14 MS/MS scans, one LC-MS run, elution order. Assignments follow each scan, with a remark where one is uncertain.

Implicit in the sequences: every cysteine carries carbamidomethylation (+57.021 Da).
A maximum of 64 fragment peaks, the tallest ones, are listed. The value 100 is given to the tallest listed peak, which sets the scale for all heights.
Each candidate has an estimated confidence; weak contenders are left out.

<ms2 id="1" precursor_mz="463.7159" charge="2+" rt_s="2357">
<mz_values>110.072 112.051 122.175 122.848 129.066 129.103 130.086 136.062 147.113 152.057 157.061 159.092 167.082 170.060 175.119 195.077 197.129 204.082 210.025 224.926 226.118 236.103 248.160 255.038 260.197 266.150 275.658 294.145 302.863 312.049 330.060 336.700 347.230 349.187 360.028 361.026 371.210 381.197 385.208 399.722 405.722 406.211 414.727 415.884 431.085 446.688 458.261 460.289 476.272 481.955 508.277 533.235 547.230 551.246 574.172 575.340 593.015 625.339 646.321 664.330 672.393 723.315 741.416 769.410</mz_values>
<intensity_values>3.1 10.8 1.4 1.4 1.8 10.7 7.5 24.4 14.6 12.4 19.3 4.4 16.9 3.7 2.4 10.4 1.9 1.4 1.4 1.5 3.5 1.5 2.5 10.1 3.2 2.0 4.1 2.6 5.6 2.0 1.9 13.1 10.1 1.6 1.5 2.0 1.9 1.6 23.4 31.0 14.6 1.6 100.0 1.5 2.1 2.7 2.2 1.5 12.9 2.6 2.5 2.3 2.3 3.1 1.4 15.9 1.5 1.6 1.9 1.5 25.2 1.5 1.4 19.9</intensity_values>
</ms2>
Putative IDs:
#1 SS(+79.97)PVESLK	90%
#2 S(+79.97)SPVESLK	5%
The site of the modification is ambiguous.
Order not fixed by the main ion series: S1-S2
Labelled peaks (first sequence):
129.103  y1-H2O
130.086  y1-NH3
147.113  y1
157.061  b2-H3PO4
197.129  int. PV
255.038  b2
260.197  y2
336.700  y6 2+
347.230  y3
371.210  y7-H3PO4 2+
414.727  precursor-H3PO4 2+
458.261  y4-H2O
476.272  y4
575.340  y5
672.393  y6
741.416  y7-H3PO4

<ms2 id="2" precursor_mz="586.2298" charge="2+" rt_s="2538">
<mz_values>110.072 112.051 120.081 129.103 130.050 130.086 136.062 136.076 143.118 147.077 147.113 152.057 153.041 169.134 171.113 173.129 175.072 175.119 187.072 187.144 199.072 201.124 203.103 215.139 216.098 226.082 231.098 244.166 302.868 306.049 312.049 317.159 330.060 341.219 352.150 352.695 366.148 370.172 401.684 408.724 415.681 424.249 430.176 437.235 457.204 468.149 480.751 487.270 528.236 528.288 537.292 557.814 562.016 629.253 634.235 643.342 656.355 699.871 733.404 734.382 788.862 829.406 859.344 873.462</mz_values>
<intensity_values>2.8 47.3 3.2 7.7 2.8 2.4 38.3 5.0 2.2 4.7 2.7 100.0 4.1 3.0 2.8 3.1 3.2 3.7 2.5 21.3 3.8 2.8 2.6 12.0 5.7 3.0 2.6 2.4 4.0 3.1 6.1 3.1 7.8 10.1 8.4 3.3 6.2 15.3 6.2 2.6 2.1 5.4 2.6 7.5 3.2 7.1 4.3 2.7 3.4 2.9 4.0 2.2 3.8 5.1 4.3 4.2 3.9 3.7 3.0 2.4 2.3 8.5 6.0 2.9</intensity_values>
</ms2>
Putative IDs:
#1 TLTEGDSPGS(+79.97)Q	98%
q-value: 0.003 | Order not fixed by the main ion series: T1-L2, T3-S7, P8-S10
Labelled peaks:
130.050  y1-NH3
147.077  y1
187.144  a2
215.139  b2
216.098  y2-H3PO4
370.172  y4-H3PO4
457.204  y5-H3PO4
468.149  y4
629.253  y7-H3PO4
859.344  y9-H3PO4

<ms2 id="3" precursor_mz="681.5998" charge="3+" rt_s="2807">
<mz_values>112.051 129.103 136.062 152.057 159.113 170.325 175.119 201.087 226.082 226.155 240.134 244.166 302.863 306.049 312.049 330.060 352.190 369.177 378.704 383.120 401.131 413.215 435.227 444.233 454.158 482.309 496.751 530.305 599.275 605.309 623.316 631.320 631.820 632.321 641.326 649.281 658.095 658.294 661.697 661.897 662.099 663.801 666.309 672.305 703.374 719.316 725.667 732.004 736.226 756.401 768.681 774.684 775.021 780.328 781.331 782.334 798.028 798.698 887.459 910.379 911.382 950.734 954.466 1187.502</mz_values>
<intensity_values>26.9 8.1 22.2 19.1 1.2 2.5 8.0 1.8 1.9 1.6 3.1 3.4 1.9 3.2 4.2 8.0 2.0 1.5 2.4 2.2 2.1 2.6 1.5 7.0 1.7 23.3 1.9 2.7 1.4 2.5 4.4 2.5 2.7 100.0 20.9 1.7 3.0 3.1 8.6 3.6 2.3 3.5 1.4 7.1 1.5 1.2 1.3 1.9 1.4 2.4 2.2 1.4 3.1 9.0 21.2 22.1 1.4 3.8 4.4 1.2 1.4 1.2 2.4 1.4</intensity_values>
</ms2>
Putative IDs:
#1 ESDSAEGDEAES(+79.97)PEQQVR	90%
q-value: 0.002 | Order not fixed by the main ion series: E1-S12, P13-E14, Q15-V17
Labelled peaks:
175.119  y1
378.704  y6 2+
401.131  b4-H2O
413.215  y7-H3PO4 2+
530.305  y4
641.326  y5-H2O
663.801  y12-H3PO4 2+
756.401  y6
954.466  y8-H3PO4

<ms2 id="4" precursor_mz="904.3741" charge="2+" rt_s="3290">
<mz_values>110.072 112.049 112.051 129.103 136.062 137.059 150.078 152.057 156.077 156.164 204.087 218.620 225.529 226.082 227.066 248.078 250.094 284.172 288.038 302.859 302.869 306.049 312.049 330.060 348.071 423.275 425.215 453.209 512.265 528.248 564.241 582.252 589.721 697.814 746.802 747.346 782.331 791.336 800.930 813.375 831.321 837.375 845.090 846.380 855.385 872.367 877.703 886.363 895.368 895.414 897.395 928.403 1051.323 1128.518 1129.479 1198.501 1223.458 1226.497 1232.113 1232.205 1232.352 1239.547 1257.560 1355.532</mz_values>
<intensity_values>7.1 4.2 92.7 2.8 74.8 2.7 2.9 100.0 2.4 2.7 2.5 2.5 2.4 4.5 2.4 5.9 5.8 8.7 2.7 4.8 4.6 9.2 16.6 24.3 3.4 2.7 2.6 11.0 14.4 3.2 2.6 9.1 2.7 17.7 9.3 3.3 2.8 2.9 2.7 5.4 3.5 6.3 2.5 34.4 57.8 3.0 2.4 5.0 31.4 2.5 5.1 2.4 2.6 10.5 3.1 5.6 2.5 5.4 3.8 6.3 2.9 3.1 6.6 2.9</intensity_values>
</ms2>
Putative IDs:
#1 ESVHESIDTMS(+79.97)PMHK	95%
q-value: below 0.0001 | Order not fixed by the main ion series: E1-V3, S6-D8, T9-M10, P12-M13
Labelled peaks:
110.072  imm H
129.103  y1-H2O
284.172  y2
425.215  a4
453.209  b4
512.265  y4
564.241  b5-H2O
582.252  b5
697.814  y12-H3PO4 2+
746.802  y12 2+
747.346  y13-H3PO4 2+
782.331  b14-H3PO4 2+
813.375  y7-H3PO4
831.321  b14 2+
855.385  precursor-H3PO4 2+
895.368  precursor-H2O 2+
897.395  b8
928.403  y8-H3PO4
1128.518  y10-H3PO4
1129.479  b10
1198.501  b11-H3PO4
1226.497  y10
1257.560  y11-H3PO4
1355.532  y11

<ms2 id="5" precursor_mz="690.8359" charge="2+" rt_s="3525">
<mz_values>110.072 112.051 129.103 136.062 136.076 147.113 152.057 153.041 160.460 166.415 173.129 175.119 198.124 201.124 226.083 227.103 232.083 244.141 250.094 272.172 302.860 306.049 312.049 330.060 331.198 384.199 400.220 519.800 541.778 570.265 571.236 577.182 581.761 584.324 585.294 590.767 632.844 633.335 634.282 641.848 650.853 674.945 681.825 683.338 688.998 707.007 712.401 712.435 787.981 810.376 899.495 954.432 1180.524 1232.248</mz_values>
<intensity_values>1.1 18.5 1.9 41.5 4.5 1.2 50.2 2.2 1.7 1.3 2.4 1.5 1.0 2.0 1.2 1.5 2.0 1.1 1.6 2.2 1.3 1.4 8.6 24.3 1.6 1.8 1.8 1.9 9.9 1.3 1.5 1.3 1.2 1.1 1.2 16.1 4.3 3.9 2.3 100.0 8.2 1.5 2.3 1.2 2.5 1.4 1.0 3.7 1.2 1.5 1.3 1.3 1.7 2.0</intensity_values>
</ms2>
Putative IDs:
#1 RSAS(+79.97)ADNLTLPR	85%
#2 anything else	15%
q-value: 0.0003 | Order not fixed by the main ion series: R1-S2, A3-S4, A5-L10
Labelled peaks:
175.119  y1
244.141  b2
272.172  y2
384.199  b4-H3PO4
570.265  b6-H3PO4
641.848  precursor-H3PO4 2+
681.825  precursor-H2O 2+
899.495  y8

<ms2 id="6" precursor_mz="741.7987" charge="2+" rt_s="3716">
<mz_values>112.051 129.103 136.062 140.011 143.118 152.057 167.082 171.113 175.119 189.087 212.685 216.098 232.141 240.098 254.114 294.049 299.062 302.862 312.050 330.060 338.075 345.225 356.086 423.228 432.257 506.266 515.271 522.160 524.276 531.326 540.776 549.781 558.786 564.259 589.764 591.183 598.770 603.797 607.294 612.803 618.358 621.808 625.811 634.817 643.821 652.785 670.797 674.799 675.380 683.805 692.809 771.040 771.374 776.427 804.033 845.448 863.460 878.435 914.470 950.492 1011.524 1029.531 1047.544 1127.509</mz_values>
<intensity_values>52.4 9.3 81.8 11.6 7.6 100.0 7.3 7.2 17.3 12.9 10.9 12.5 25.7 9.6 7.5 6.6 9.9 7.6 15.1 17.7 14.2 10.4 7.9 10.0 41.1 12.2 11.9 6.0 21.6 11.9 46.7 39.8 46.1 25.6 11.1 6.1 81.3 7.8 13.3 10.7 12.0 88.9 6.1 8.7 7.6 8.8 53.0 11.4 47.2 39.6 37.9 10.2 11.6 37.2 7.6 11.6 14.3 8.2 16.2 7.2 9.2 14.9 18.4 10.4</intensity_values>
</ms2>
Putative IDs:
#1 TSS(+79.97)PS(+79.97)STGSVSLGR	60%
#2 TS(+79.97)S(+79.97)PSSTGSVSLGR	25%
#3 T(+79.97)SS(+79.97)PSSTGSVSLGR	10%
The site of the modification is ambiguous.
Labelled peaks (first sequence):
175.119  y1
189.087  b2
232.141  y2
338.075  b3-H2O
345.225  y3
356.086  b3
423.228  y9-H2O 2+
432.257  y4
515.271  y11-H3PO4 2+
522.160  b5-H3PO4
531.326  y5
564.259  y11 2+
598.770  y12-H3PO4 2+
618.358  y6
675.380  y7
692.809  precursor-H3PO4 2+
776.427  y8
845.448  y9-H2O
863.460  y9
1029.531  y11-H3PO4
1127.509  y11

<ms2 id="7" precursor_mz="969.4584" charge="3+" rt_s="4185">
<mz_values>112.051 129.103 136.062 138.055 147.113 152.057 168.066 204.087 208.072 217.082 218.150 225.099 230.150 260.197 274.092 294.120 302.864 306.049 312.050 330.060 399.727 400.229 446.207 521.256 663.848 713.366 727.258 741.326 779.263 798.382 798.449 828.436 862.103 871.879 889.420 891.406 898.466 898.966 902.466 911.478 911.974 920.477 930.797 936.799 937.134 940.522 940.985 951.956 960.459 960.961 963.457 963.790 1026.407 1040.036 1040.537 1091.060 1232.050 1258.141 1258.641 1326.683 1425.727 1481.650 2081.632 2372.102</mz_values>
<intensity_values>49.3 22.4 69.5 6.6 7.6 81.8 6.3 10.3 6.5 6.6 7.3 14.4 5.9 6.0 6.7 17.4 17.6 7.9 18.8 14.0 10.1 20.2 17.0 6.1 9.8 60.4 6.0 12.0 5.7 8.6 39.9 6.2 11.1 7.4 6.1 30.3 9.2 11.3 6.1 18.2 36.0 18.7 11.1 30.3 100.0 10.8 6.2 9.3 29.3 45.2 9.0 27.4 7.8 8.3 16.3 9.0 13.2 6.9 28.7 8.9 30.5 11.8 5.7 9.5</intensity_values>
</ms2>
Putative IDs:
#1 SHS(+79.97)PTHTPTPETKPPTEDELQQQIK	85%
#2 anything else	15%
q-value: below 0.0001 | Order not fixed by the main ion series: S1-H2, P4-H6, P8-T9, P10-K13, P14-Q23
Labelled peaks:
129.103  y1-H2O
147.113  y1
225.099  b2
260.197  y2
294.120  b3-H3PO4
713.366  y12 2+
727.258  b6
741.326  b13 2+
936.799  precursor-H3PO4 3+
940.985  y16 2+
963.457  precursor-H2O 3+
963.790  precursor-NH3 3+
1026.407  b9
1040.036  y18 2+
1040.537  y18 2+ M+1
1258.141  y22 2+
1425.727  y12
1481.650  b13

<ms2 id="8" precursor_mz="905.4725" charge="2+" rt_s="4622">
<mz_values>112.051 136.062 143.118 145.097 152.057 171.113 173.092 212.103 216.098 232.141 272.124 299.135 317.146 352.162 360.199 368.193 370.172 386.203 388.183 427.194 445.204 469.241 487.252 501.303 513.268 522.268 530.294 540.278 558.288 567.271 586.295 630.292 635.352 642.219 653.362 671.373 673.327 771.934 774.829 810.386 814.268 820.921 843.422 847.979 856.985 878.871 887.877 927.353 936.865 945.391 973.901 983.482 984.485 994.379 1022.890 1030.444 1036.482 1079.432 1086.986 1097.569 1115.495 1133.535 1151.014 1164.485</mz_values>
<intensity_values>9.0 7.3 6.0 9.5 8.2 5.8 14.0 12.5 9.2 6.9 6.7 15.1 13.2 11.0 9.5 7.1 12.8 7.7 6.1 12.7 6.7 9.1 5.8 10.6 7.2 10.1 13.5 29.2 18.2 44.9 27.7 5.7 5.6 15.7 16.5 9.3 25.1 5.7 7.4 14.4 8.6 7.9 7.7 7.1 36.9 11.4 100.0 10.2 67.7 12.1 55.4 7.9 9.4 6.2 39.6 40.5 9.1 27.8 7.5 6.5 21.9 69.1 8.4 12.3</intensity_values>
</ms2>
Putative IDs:
#1 GISQTNLITTVT(+79.97)PEKK	35%
#2 GISQTNLIT(+79.97)TVTPEKK	30%
#3 GISQTNLITT(+79.97)VTPEKK	20%
The site of the modification is ambiguous.
Labelled peaks (first sequence):
143.118  a2
171.113  b2
368.193  b4-H2O
386.203  b4
469.241  b5-H2O
487.252  b5
501.303  y4
540.278  y9-NH3 2+
983.482  y8
984.485  y8 M+1

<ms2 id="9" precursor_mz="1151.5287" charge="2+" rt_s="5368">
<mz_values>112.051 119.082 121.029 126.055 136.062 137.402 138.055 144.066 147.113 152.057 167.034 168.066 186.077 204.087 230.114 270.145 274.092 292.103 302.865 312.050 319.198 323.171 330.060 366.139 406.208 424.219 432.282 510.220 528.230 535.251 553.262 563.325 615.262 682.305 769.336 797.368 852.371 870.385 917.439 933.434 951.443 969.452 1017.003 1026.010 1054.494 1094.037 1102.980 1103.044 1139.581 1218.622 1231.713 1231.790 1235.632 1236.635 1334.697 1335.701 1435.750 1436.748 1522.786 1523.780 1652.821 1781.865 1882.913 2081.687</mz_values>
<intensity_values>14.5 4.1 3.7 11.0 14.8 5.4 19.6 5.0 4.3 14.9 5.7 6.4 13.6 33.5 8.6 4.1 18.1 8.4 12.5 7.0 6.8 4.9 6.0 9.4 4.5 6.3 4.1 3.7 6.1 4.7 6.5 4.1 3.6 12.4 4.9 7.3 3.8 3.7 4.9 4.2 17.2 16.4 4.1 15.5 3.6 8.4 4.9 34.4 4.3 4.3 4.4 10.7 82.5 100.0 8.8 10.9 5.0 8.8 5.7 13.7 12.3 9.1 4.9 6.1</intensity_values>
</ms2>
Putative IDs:
#1 ATPAT(+79.97)EESTVPTTQSSAMLATK	65%
#2 AT(+79.97)PATEESTVPTTQSSAMLATK	30%
The site of the modification is ambiguous.
Labelled peaks (first sequence):
147.113  y1
270.145  b3
319.198  y3
323.171  b4-H2O
424.219  b5-H3PO4
432.282  y4
553.262  b6-H3PO4
563.325  y5
682.305  b7-H3PO4
769.336  b8-H3PO4
870.385  b9-H3PO4
969.452  b10-H3PO4
1235.632  y12
1236.635  y12 M+1
1334.697  y13
1335.701  y13 M+1
1435.750  y14
1522.786  y15

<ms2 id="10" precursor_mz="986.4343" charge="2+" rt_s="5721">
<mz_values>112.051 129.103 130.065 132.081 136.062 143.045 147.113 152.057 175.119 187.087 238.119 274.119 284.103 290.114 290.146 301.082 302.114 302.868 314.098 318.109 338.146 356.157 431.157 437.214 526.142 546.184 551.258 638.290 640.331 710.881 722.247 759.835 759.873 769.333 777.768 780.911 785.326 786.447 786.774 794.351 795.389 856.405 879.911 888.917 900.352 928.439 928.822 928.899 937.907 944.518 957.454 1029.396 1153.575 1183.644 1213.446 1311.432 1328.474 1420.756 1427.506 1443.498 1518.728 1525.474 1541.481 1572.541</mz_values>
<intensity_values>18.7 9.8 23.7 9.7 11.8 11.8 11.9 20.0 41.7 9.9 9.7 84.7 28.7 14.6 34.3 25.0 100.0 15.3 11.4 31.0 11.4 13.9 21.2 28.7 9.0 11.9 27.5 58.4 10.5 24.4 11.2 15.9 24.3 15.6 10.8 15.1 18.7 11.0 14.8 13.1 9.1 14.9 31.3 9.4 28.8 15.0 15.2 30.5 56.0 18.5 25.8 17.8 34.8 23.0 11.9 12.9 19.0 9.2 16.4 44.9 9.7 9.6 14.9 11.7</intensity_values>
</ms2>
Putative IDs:
#1 QS(+79.97)SAPAS(+79.97)PAASAAGLAGQAAK	50%
#2 QSS(+79.97)APAS(+79.97)PAASAAGLAGQAAK	35%
The site of the modification is ambiguous.
Labelled peaks (first sequence):
129.103  y1-H2O
147.113  y1
356.157  b4-H3PO4
710.881  y17-H3PO4 2+
759.873  y17 2+
786.447  y9
795.389  y18 2+
944.518  y11
1183.644  y14
1420.756  y17-H3PO4
1518.728  y17

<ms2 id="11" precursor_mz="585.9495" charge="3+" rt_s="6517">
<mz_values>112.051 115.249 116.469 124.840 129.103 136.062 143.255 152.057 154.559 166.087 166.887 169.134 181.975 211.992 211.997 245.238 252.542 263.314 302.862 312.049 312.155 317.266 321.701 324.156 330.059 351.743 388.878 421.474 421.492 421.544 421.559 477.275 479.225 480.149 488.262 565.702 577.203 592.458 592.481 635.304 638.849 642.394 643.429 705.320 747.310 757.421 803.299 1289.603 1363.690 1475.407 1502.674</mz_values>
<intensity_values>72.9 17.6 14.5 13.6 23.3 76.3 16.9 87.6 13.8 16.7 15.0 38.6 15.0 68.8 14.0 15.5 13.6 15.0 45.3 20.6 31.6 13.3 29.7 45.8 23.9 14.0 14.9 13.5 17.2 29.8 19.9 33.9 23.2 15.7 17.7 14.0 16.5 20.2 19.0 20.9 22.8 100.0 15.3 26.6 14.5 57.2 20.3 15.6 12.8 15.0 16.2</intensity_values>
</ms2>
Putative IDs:
#1 SGS(+79.97)PAPPEPVDPSLGLR	55%
#2 S(+79.97)GSPAPPEPVDPSLGLR	35%
The site of the modification is ambiguous.
Labelled peaks (first sequence):
312.155  int. PVD
321.701  y6 2+
324.156  int. PPE
477.275  y9 2+
479.225  b6-H3PO4
480.149  b5
577.203  b6
635.304  int. PPEPVD
638.849  y12 2+
642.394  y6
705.320  b8-H3PO4
757.421  y7
803.299  b8

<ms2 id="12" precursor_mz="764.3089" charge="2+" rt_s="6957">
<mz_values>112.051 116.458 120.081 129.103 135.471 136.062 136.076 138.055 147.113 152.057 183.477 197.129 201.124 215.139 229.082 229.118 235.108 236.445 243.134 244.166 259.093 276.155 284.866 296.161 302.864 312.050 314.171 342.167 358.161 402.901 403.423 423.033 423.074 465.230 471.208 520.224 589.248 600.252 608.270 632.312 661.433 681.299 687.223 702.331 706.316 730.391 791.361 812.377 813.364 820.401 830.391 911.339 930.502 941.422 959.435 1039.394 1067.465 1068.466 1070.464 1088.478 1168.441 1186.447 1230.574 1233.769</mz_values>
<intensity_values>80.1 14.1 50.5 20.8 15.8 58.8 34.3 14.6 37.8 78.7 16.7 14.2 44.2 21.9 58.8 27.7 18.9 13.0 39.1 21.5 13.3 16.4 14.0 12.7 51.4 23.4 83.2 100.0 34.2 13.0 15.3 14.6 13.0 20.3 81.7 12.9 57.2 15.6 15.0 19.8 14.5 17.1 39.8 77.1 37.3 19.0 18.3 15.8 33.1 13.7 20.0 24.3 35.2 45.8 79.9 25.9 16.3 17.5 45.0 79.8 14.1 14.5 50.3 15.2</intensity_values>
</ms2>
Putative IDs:
#1 (+42.01)-ADLEEQLS(+79.97)DEEK	99%
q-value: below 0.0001 | Order not fixed by the main ion series: A1-D2, Q6-L7, D9-E10
Labelled peaks:
129.103  y1-H2O
147.113  y1
201.124  int. DL-CO
215.139  int. LE-CO
229.082  b2
229.118  int. DL
243.134  int. LE
259.093  int. EE
276.155  y2
314.171  a3
342.167  b3
358.161  int. DLE
471.208  b4
520.224  y4
589.248  y5-H3PO4
600.252  b5
687.223  y5
702.331  y6-H3PO4
830.391  y7-H3PO4
911.339  y7-NH3
959.435  y8-H3PO4
1039.394  y8-H2O
1088.478  y9-H3PO4
1168.441  y9-H2O
1186.447  y9

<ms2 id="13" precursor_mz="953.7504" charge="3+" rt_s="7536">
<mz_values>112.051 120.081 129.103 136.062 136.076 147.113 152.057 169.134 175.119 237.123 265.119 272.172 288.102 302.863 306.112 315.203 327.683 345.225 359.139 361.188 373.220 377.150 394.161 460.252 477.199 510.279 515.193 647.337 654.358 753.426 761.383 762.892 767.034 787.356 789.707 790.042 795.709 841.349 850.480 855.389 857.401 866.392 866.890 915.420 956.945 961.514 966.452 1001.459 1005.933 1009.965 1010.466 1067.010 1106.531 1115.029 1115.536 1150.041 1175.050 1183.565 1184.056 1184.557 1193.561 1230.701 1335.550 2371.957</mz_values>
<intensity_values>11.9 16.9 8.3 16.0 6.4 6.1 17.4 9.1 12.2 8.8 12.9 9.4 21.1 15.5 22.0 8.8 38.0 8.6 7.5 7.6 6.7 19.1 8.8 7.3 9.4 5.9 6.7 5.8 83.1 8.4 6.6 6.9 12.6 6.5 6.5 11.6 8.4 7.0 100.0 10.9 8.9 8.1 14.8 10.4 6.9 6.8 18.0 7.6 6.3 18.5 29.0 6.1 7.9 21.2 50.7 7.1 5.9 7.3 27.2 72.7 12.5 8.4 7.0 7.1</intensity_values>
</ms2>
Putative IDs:
#1 SSMASS(+79.97)PISSISADSFYADIDHHTPR	80%
#2 SSMAS(+79.97)SPISSISADSFYADIDHHTPR	10%
The site of the modification is ambiguous.
Labelled peaks (first sequence):
120.081  imm F
136.076  imm Y
175.119  y1
272.172  y2
288.102  b3-H2O
306.112  b3
359.139  b4-H2O
373.220  y3
377.150  b4
510.279  y4
647.337  y5
787.356  y13 2+
866.392  y15 2+
866.890  y15 2+ M+1
966.452  y17 2+
1001.459  y18-NH3 2+
1009.965  y18 2+
1010.466  y18 2+ M+1
1115.029  y20 2+
1115.536  y20 2+ M+1

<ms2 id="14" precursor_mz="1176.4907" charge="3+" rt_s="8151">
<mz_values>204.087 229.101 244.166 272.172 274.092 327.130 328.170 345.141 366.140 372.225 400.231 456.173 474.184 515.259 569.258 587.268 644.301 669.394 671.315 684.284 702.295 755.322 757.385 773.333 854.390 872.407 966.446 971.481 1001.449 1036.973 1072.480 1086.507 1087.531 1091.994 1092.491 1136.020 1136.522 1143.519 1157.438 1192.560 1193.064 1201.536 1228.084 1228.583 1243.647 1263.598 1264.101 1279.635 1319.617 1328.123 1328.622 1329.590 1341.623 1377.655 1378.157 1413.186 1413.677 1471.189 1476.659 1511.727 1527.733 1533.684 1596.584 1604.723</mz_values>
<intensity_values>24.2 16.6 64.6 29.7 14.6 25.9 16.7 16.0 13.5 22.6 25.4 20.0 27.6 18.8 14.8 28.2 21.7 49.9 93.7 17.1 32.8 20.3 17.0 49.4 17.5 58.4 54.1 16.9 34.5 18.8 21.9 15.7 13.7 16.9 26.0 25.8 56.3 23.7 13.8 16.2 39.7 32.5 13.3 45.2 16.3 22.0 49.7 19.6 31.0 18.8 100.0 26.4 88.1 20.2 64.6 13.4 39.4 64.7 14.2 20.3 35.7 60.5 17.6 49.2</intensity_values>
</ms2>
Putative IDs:
#1 AAQQDS(+79.97)DSDGEALGGNPMVAGFQDDVDLEDQPR	55%
#2 AAQQDSDS(+79.97)DGEALGGNPMVAGFQDDVDLEDQPR	35%
The site of the modification is ambiguous.
Labelled peaks (first sequence):
272.172  y2
328.170  int. PMV
400.231  y3
515.259  y4
644.301  y5
757.385  y6
872.407  y7
966.446  y17 2+
971.481  y8
1086.507  y9
1157.438  b12-H3PO4
1201.536  y10
1329.590  y11
1476.659  y12
1533.684  y13
1596.584  b16
1604.723  y14

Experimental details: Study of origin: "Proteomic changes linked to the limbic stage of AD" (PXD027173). The sample material stems from Homo sapiens. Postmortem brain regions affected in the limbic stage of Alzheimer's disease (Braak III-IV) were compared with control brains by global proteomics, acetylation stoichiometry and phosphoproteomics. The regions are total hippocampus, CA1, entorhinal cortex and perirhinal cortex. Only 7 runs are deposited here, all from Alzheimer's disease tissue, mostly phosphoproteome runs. The sample: material: brain tissue, entorhinal cortex; clinical group: Alzheimer's disease (Braak stage III-IV); extract: Fe(III)-IMAC phosphopeptide enrichment. Protein cleavage by trypsin. Spectra were acquired by HCD fragmentation; the instrument was Q Exactive HF.